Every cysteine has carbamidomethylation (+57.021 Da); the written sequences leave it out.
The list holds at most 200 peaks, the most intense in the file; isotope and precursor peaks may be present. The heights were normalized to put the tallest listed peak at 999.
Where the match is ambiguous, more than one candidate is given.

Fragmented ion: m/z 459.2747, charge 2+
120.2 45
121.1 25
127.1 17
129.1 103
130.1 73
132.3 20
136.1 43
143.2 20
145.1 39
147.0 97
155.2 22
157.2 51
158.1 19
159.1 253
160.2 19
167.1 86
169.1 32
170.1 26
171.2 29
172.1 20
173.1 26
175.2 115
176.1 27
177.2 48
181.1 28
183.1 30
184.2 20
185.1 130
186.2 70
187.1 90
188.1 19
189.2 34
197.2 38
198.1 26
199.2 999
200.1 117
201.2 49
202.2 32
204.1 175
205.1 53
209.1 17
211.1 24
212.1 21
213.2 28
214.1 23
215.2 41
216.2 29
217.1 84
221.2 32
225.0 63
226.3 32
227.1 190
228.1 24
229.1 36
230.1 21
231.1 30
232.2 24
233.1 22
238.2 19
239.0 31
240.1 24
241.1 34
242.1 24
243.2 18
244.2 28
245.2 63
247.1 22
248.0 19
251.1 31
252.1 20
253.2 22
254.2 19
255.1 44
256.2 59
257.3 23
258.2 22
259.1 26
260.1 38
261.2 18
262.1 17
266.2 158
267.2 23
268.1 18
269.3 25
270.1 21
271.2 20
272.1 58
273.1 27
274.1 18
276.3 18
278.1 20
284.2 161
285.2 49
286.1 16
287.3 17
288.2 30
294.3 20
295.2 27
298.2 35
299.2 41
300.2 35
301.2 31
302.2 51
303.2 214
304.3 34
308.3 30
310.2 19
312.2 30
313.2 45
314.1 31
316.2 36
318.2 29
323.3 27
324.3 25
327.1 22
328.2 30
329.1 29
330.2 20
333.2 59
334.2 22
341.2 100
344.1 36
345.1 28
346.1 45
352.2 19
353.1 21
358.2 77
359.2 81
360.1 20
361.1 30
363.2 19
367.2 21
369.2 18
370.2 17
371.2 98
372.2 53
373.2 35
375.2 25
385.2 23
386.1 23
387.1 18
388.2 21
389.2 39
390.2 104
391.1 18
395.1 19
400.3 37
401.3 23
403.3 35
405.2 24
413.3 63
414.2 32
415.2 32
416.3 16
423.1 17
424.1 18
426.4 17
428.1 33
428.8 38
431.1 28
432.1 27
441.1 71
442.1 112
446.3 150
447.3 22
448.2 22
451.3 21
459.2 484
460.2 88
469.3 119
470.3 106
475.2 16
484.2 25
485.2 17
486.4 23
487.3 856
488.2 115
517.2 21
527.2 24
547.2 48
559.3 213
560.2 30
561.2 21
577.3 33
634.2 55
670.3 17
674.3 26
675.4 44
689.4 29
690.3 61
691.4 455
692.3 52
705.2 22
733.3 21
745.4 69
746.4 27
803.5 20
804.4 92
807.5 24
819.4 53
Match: LIGFPSVGK 0.99
Calculated mass: 916.5382 Da
Precursor error: -3.7 ppm
Matched intensity: 35%
Bonds covered: 8 of 8
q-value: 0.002
Protein: Developmentally-regulated GTP-binding protein 2 (DRG2, P55039)
Residues: 67-75
Taxon: Homo sapiens
Precursor neutral mass: 916.535 Da
Specificity: one end was not made by the enzyme
Fragment annotation: y1-H2O at 129.1, y1 at 147.0, y2-NH3 at 187.1, a2 at 199.2, y2 at 204.1, b2 at 227.1, a3 at 256.2, b3-H2O at 266.2, b3 at 284.2, y3 at 303.2, y4 at 390.2, y4 isotope at 391.1, y5 at 487.3, y5 isotope at 488.2, y7 at 691.4, y7 isotope at 692.3, y8 at 804.4

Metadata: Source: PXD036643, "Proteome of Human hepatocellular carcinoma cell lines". Derived from Homo sapiens. Recorded for this sample: run type: fraction series; strain: HCCLM3; material: cultured cells; health: hepatocellular carcinoma; medium: DMEM with 10% fetal bovine serum; extract: whole-cell lysate tryptic peptides, high-pH reversed-phase fractionated; fraction: 1. The proteins had been digested by trypsin. Instrument and fragmentation method: Q Exactive HF, HCD. Fragment tolerance: 0.5 m/z.